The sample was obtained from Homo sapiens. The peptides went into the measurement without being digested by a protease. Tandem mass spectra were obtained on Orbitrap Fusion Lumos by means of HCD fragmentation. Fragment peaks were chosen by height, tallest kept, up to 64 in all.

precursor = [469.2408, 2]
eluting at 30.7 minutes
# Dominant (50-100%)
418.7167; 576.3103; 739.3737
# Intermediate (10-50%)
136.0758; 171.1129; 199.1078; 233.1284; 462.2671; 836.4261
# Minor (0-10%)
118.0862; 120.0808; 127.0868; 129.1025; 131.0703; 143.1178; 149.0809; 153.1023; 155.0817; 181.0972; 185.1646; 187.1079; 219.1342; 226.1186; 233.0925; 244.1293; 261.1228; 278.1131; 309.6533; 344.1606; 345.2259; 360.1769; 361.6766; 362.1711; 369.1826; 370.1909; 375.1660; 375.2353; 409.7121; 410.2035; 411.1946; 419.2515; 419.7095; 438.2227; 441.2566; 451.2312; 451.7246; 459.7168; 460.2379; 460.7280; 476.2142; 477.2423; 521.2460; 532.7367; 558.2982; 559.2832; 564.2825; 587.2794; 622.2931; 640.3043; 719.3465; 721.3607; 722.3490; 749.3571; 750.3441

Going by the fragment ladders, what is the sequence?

The 2+ precursor at m/z 469.2408 corresponds to a neutral mass of 936.467 Da.

The y ladder begins at 19.018 (water plus a proton) and is read from the C-terminus:
y1 118.0862: +99.0684 = V
y2 219.1342: +101.0480 = T
y3 375.2353: +156.1011 = R
y4 462.2671: +87.0318 = S
y5 576.3103: +114.0432 = N
y6 739.3737: +163.0634 = Y
y7 836.4261: +97.0524 = P
From the final y ion to the whole peptide (MH+): 101.05 = T

b fragments, read from the N-terminus, starting with one proton (1.007):
b2 199.1078: +198.1005 = perhaps P + T (order unknown)
b3 362.1711: +163.0633 = Y
b4 476.2142: +114.0431 = N
b6 719.3465: +243.1323 = perhaps D + K, or R + S (order unknown)
From the end of the b ladder to the whole peptide (MH+, less water): 200.12 = perhaps L/I + S, or T + V (order unknown)

Sequence matched: TPYNSRTV (theoretical mass 936.466 Da).

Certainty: 99%
Ions assigned: 118.09 = y1, 136.08 = immonium Y, 171.11 = a2, 181.10 = b2-H2O, 199.11 = b2, 219.13 = y2, 233.13 = int PY-CO, 261.12 = int PY, 278.11 = int YN, 344.16 = b3-H2O, 360.18 = b6^2, 361.68 = y6-NH3^2, 362.17 = b3, 370.19 = y6^2, 375.17 = int PYN, 375.24 = y3, 409.71 = y7-H2O^2, 410.20 = y7-NH3^2, 418.72 = y7^2, 460.24 = precursor-H2O^2, 460.73 = precursor-NH3^2, 462.27 = y4, 476.21 = b4, 521.25 = int YNSR, 558.30 = y5-H2O, 559.28 = y5-NH3, 576.31 = y5, 719.35 = b6, 721.36 = y6-H2O, 722.35 = y6-NH3, 739.37 = y6, 836.43 = y7